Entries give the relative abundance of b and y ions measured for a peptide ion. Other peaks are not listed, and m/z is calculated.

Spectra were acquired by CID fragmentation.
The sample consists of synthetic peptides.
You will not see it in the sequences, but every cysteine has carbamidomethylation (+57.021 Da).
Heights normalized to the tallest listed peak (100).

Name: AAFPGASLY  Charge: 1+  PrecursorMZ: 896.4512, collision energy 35
295.165 : 1 (y2)
444.224 : 2 (b5)
515.261 : 8 (b6)
602.293 : 7 (b7)
607.309 : 100 (y6)
715.377 : 37 (b8)
754.377 : 26 (y7)

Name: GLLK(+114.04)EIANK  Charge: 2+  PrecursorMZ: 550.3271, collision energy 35
171.113 : 3 (b2)
261.156 : 27 (y2)
284.197 : 6 (b3)
332.193 : 36 (y3)
408.732 : 13 (y6++)
445.277 : 20 (y4)
465.274 : 100 (y7++)
521.816 : 13 (y8++)
526.335 : 23 (b4)
574.320 : 44 (y5)
655.377 : 14 (b5)
768.461 : 35 (b6)
816.457 : 39 (y6)
839.499 : 39 (b7)
929.541 : 13 (y7)
953.541 : 15 (b8)

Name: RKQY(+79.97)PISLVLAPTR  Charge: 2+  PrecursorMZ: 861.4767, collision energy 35
276.167 : 2 (y2)
285.203 : 30 (b2)
373.219 : 58 (y3)
385.250 : 4 (y7++)
413.262 : 13 (b3)
444.257 : 62 (y4)
477.234 : 3 (b7++)
485.308 : 3 (y9++)
533.835 : 7 (y10++)
557.341 : 54 (y5)
583.310 : 8 (b9++)
639.852 : 9 (b10++)
655.349 : 6 (y11++)
656.292 : 66 (b4)
675.371 : 11 (b11++)
719.379 : 7 (y12++)
723.897 : 21 (b12++)
753.344 : 11 (b5)
769.493 : 38 (y7)
774.421 : 25 (b13++)
783.426 : 38 (y13++)
856.525 : 3 (y8)
866.428 : 2 (b6)
953.460 : 6 (b7)
969.609 : 9 (y9)
1066.662 : 73 (y10)
1165.613 : 58 (b9)
1278.697 : 69 (b10)
1309.692 : 64 (y11)
1349.734 : 100 (b11)
1437.750 : 4 (y12)
1446.787 : 6 (b12)
1547.835 : 10 (b13)
1565.845 : 11 (y13)

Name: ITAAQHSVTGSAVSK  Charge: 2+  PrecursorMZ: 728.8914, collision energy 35
234.145 : 10 (y2)
286.176 : 5 (b3)
333.213 : 8 (y3)
357.213 : 5 (b4)
404.250 : 10 (y4)
404.719 : 3 (b8++)
418.230 : 5 (y9++)
485.272 : 21 (b5)
486.759 : 10 (y10++)
491.282 : 5 (y5)
548.304 : 23 (y6)
550.788 : 5 (y11++)
562.788 : 5 (b12++)
586.307 : 18 (y12++)
612.323 : 10 (b13++)
622.331 : 100 (b6)
649.352 : 82 (y7)
655.839 : 8 (b14++)
672.349 : 49 (y14++)
709.363 : 18 (b7)
748.420 : 21 (y8)
808.431 : 18 (b8)
835.452 : 87 (y9)
909.479 : 8 (b9)
966.500 : 5 (b10)
972.511 : 97 (y10)
1053.532 : 8 (b11)
1100.569 : 26 (y11)
1124.569 : 10 (b12)
1171.607 : 8 (y12)
1223.638 : 46 (b13)
1242.644 : 15 (y13)
1310.670 : 15 (b14)